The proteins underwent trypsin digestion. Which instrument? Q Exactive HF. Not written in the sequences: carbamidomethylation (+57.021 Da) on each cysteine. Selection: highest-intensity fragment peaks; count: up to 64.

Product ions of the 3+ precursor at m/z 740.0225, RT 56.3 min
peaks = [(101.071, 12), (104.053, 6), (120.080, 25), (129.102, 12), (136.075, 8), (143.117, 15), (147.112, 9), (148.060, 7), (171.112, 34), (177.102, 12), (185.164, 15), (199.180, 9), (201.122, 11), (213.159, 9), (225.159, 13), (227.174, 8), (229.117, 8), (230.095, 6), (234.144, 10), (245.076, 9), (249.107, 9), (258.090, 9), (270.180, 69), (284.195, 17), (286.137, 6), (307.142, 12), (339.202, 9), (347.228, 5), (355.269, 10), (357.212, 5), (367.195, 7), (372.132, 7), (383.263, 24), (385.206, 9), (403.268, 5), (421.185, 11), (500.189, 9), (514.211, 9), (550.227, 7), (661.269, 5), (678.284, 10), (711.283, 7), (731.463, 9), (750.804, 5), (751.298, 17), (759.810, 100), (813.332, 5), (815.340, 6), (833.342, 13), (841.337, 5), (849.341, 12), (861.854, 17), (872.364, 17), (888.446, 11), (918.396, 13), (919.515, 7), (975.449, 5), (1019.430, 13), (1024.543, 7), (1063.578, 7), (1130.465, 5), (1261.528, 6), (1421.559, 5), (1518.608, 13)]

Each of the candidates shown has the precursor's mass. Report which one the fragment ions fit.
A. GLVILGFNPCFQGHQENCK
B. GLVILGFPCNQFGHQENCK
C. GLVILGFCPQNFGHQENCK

It is B, GLVILGFPCNQFGHQENCK. Matches among the b and y ions: 15 for A, 19 for B and 17 for C.

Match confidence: 0.99
Fragment annotation: {"759.810": "y12++", "270.180": "b3", "171.112": "b2", "120.080": "F immonium", "383.263": "b4", "861.854": "y14++", "872.364": "y7", "751.298": "y12-NH3++", "284.195": "ILG internal", "185.164": "LV-CO internal", "143.117": "a2", "1019.430": "y8", "833.342": "y13++", "1518.608": "y12", "918.396": "y15++", "307.142": "y2", "101.071": "Q immonium", "129.102": "y1-H2O", "421.185": "y3", "678.284": "y5", "355.269": "a4", "213.159": "LV internal", "258.090": "PC internal", "199.180": "IL-CO internal", "500.189": "PCNQ internal", "147.112": "y1", "227.174": "IL internal", "372.132": "PCN internal", "711.283": "y11++", "550.227": "y4", "1261.528": "y10", "815.340": "y6", "230.095": "PC-CO internal", "1421.559": "y11", "750.804": "y12-H2O++", "1130.465": "y9-NH3"}